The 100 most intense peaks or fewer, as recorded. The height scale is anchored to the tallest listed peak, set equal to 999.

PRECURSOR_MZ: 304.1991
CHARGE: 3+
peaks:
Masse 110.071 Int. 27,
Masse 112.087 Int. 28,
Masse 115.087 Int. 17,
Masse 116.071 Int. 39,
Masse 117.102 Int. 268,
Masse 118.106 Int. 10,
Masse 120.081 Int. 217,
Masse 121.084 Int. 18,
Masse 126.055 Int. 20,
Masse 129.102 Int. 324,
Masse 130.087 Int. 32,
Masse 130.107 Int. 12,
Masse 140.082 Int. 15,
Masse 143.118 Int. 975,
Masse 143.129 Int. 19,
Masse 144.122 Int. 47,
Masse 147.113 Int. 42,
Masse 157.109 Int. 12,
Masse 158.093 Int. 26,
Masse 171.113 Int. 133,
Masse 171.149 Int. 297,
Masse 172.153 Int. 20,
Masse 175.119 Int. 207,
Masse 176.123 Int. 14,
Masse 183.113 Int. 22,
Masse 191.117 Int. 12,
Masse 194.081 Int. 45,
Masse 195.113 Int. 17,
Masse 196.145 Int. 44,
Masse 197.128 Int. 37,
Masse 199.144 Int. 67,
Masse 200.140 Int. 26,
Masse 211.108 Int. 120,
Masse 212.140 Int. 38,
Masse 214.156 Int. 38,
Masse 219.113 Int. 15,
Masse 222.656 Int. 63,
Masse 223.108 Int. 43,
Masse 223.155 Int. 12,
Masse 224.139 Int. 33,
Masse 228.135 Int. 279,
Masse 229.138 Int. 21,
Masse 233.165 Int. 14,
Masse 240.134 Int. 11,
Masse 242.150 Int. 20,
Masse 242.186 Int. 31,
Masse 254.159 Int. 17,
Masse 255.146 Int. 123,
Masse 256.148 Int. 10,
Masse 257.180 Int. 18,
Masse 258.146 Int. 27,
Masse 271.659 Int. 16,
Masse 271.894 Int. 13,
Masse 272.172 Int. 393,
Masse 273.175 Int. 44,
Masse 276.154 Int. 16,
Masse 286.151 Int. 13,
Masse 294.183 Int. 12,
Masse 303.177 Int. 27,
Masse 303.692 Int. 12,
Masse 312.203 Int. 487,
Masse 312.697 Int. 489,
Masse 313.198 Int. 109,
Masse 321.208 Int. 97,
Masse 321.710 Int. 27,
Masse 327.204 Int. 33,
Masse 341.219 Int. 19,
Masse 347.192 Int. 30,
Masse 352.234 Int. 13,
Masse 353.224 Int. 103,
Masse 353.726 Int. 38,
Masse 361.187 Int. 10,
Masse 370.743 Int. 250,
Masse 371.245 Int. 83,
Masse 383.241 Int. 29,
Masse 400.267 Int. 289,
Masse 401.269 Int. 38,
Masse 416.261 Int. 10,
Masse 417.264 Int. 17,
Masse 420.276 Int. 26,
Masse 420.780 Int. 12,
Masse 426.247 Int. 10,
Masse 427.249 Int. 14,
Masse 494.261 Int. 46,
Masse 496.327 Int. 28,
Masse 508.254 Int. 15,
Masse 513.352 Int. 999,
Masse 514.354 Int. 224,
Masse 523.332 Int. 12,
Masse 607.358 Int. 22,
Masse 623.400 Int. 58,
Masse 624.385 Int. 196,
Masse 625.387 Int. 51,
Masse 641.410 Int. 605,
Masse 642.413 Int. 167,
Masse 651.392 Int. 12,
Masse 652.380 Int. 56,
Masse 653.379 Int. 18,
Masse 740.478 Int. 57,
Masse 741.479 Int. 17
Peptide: AVVQLKPR
Probability correct: 0.99
Other contenders: n/a
Mods: none
Elemental formula: C41H75N13O10
Calculated mass: 909.5760 Da
Error: -0.6 ppm
Share of listed intensity explained: 71%
Cleavages seen: 7 of 7
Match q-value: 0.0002
Protein match: Plectin (PLEC, Q15149)
Protein positions: 927-934
Observed mass: 909.575 Da
Order not fixed by the main ion series: none
What each peak is:
mz,ion
175.119,y1
272.172,y2
400.267,y3
513.352,y4
257.180,y4++
641.410,y5
321.208,y5++
740.478,y6
370.743,y6++
420.276,y7++
171.113,b2
157.109,y1-H2O
158.093,y1-NH3
254.159,y2-H2O
255.146,y2-NH3
383.241,y3-NH3
496.327,y4-NH3
624.385,y5-NH3
312.697,y5-NH3++
143.118,a2
242.186,a3
171.149,internal-VV-CO
199.144,internal-VV
200.140,internal-VQ-CO
214.156,internal-QL-CO
228.135,internal-VQ
242.150,internal-QL
327.204,internal-VVQ
341.219,internal-VQL
112.087,R-NH3 immonium
144.122,a2 M+1
172.153,internal-VV-CO M+1
176.123,y1 M+1
229.138,internal-VQ M+1
256.148,y2-NH3 M+1
273.175,y2 M+1
313.198,y5-NH3++ M+1
321.710,y5++ M+1
371.245,y6++ M+1
401.269,y3 M+1
420.780,y7++ M+1
514.354,y4 M+1
625.387,y5-NH3 M+1
642.413,y5 M+1
741.479,y6 M+1

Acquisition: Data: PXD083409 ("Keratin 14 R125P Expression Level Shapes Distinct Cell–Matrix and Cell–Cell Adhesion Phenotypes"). Source organism: Homo sapiens. Experimental condition: material: integrin adhesion complexes from keratinocytes; time: 72 h culture; extract: DTBP-crosslinked integrin adhesion complex isolation, in-gel trypsin digestion. Proteins were subjected to digestion with trypsin. The mass spectrometer was Q Exactive HF.